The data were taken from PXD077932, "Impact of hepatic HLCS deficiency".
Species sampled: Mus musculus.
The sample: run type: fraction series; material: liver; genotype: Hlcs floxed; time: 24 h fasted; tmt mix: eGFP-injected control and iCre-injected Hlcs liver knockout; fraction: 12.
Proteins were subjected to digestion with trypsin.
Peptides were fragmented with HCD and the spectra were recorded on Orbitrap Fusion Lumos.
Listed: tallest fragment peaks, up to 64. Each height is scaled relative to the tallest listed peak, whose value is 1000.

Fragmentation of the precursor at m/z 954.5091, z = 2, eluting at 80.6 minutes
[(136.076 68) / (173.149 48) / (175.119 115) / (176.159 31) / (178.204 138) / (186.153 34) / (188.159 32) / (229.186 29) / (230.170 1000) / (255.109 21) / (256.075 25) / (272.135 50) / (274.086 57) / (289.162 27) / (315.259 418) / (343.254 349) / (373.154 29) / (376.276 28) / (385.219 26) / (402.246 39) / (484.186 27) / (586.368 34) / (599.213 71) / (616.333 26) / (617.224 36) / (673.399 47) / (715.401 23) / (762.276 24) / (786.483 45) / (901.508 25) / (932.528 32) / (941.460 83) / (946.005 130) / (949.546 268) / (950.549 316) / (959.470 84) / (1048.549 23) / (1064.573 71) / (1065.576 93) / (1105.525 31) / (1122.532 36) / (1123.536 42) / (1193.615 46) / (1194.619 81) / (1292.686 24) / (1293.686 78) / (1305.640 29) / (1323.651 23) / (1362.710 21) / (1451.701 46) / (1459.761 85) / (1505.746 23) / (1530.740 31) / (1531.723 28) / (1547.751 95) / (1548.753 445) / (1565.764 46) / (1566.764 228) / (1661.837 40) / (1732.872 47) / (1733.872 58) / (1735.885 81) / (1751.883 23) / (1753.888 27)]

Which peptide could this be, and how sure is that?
{"[+229.1629]-LP[+15.9949]C[+57.0215]VEDYLSAILNR": "highly likely, 90%"}

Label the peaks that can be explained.
- y1 +R, 175.12
- y2 +N, 289.16
- y3 +L, 402.25
- y5 +AI, 586.37
- y6 +S, 673.40
- y7 +L, 786.48
- y8 +Y, 949.55
- y9 +D, 1064.57
- y10 +E, 1193.62
- y11 +V, 1292.69
- y13 +P[+15.9949]C[+57.0215], 1565.76
- b1 +[+229.1629]-L, 343.25
- b3 +P[+15.9949]C[+57.0215], 616.33
- b4 +V, 715.40
- b6 +ED, 959.47
- b7 +Y, 1122.53
- y2-NH3, 272.14
- y3-NH3, 385.22
- y8-NH3, 932.53
- y13-H2O, 1547.75
- b6-H2O, 941.46
- a1, 315.26
- internal P[+15.9949]C[+57.0215], 274.09
- internal P[+15.9949]C[+57.0215]V, 373.15
- internal P[+15.9949]C[+57.0215]VED, 617.22
- immonium Y, 136.08
- tag ion, 230.17
- y8 isotope, 950.55
- y9 isotope, 1065.58
- b7 isotope, 1123.54

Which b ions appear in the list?
b1, b3, b4, b6 and b7.